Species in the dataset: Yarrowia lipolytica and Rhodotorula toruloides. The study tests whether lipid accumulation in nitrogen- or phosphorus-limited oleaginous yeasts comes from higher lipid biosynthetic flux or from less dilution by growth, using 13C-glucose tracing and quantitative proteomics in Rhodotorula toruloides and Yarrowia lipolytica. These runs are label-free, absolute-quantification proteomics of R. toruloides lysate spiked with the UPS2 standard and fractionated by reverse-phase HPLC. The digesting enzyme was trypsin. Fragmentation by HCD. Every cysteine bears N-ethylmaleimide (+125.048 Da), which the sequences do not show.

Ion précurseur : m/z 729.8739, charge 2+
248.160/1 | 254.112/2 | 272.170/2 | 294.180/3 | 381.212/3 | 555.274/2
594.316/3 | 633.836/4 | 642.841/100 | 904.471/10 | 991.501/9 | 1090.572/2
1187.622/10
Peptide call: SSPPVSPSAAASATTK
Confidence: strong, 90%
Precursor mass error: -2.0 ppm | Cleavages seen: 6 of 15 | Observed mass: 1457.733 Da
Annotated peaks:
248.160	y2
254.112	b3-H2O
294.180	internal PPV
381.212	internal SPPV
555.274	b6
594.316	y13(2+)
633.836	y14-H2O(2+)
642.841	y14(2+)
904.471	y10
991.501	y11
1090.572	y12
1187.622	y13